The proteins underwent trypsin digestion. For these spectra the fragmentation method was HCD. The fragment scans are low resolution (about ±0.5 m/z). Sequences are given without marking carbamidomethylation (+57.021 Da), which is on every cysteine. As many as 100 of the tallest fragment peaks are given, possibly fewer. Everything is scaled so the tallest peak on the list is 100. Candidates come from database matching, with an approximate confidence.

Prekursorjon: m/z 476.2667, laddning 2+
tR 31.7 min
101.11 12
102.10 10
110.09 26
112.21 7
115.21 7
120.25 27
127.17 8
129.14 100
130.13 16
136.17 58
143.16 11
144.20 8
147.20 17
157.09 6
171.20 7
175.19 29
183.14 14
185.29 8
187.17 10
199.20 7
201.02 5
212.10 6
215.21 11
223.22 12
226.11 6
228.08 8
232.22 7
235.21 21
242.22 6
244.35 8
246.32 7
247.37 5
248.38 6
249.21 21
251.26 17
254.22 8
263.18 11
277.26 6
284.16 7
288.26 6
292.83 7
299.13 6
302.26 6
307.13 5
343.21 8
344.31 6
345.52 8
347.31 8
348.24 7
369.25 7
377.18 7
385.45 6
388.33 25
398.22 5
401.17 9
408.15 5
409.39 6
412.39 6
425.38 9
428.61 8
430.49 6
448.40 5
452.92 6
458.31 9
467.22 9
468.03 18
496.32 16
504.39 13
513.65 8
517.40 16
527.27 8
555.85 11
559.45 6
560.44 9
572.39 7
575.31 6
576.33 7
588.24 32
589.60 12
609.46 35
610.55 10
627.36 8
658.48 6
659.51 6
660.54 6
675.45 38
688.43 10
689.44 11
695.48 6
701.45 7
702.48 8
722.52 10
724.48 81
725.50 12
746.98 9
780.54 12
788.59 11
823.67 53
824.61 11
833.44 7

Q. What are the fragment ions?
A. a1 (101.11), imm Y (136.17), y1 (175.19), b3 (343.21), y3 (425.38), precursor-H2O++ (467.22), y4 (496.32), y5 (609.46), y5 13C (610.55), y6 (724.48), y6 13C (725.50), y7 (823.67), y7 13C (824.61)

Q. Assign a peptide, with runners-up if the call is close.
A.
#1 KVDIASYR | 0.99